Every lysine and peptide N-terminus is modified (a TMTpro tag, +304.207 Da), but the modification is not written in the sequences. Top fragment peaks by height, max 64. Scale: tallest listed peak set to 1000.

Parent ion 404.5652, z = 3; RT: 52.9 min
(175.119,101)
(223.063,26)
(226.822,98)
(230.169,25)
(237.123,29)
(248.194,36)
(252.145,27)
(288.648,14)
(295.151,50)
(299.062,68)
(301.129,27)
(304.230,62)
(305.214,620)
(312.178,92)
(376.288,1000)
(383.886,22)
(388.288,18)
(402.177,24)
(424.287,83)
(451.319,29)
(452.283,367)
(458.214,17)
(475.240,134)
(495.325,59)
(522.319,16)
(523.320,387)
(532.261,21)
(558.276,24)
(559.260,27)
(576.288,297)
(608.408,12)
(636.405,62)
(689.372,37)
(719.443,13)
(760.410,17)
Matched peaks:
y1 +R: 175.119
y2 +H: 312.178
y3 +Y: 475.240
y4 +T: 576.288
y4++: 288.648
y5 +I: 689.372
y6 +A: 760.410
b1 +F: 452.283
b2 +A: 523.320
b3 +I: 636.405
y2-NH3: 295.151
y3-NH3: 458.214
y4-H2O: 558.276
y4-NH3: 559.260
b4-H2O: 719.443
a1: 424.287
a2: 495.325
a3: 608.408
internal-YH: 301.129
internal-TYH: 402.177
tag ion: 305.214
Putative IDs:
* FAITYHR: firm, 99%
Mods: only the fixed ones
Mass error: -3.8 ppm
Backbone bonds with an ion: 6 of 6
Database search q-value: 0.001
Species: Bdellovibrio bacteriovorus
Stretches of unproven order: none

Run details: Derived from Bdellovibrio bacteriovorus HD100. For digestion, trypsin was used. Run on Orbitrap Fusion Lumos.